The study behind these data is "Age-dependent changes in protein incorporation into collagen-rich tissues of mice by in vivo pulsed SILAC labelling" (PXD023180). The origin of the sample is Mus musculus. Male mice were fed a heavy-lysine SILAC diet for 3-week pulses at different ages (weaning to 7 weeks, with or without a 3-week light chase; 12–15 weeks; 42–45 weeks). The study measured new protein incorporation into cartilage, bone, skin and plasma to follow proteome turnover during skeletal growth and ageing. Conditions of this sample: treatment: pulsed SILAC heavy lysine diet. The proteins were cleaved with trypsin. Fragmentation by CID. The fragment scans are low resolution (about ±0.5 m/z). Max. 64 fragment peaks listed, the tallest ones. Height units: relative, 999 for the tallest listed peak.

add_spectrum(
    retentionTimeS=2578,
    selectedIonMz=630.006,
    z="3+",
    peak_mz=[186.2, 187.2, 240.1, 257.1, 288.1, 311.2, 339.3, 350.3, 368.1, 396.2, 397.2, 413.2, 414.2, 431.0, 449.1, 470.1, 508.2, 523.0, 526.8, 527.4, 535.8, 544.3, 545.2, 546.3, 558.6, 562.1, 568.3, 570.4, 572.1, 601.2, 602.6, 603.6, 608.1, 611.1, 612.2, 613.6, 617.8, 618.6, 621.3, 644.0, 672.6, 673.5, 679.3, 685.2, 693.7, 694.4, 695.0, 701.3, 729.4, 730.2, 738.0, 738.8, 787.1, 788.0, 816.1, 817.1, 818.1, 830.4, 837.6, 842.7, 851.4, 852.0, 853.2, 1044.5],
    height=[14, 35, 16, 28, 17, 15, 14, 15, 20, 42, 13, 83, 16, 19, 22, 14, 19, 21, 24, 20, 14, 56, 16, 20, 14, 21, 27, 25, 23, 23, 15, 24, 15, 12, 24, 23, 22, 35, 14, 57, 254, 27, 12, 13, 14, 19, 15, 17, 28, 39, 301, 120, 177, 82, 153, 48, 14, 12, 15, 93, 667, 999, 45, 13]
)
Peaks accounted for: {"787.1": "y15(2+)", "851.4": "y16(2+)", "601.2": "y17(3+)", "187.2": "b2", "842.7": "y16-18(2+)", "612.2": "b6-18", "413.2": "b4-18 or y4-18"}
Best hit: SVEDAQDVSLALTQKGVK
ID confidence: fairly confident
Formula: C80H138N22O30; Monoisotopic mass: 1886.9949 Da; Explained intensity: 27%; Organism: Mus musculus; Observed mass: 1886.996 Da; Residues whose order the peaks leave open: D4-K18